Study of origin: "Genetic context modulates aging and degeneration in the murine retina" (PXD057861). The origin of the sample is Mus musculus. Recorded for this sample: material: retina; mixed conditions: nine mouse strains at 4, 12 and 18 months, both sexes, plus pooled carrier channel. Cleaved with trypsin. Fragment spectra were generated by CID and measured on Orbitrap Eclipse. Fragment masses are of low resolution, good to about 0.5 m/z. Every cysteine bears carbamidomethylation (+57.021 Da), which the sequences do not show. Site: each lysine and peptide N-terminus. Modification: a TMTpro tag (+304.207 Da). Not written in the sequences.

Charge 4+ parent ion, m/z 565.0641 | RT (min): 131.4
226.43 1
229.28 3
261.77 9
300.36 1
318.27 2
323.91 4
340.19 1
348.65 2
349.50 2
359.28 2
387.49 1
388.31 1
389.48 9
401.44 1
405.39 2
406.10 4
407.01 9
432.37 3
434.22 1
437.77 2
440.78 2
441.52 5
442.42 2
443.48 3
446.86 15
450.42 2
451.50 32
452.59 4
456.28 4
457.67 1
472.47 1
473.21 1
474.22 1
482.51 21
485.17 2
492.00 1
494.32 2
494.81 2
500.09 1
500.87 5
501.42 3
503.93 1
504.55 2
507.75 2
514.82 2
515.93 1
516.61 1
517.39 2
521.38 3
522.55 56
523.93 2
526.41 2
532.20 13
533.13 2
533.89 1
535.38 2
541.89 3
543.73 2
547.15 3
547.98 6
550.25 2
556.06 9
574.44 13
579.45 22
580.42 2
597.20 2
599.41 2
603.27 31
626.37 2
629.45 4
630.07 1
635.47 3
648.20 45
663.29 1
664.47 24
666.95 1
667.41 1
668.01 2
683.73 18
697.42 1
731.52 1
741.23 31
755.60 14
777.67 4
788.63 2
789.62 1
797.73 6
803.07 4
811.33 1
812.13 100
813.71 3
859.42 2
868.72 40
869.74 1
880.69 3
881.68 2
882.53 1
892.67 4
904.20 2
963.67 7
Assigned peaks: 451.50 y1, 522.55 y2, 261.77 y2²⁺, 635.47 y3, 443.48 y5²⁺, 574.44 y7²⁺, 648.20 y8²⁺, 683.73 y9²⁺, 741.23 y10²⁺, 797.73 y11²⁺, 532.20 y11³⁺, 535.38 b2, 664.47 b3, 777.67 b4, 389.48 b4²⁺, 892.67 b5, 446.86 b5²⁺, 963.67 b6, 482.51 b6²⁺, 556.06 b7²⁺, 629.45 b8²⁺, 755.60 b10²⁺, 812.13 b11²⁺, 868.72 b12²⁺, 452.59 y1 M+1
Interpretation: ETELDAFFDHLLAK (prob. 99%)
Mods: only the fixed ones
Molecular formula: C92[13C]14H163N19[15N]4O30
Mass error: -0.6 ppm
Bonds covered: 12 of 13
Source protein: Secretagogin (Scgn, Q91WD9)
Position in protein: 34-47
Protein's organism: Mus musculus
Precursor neutral mass: 2256.227 Da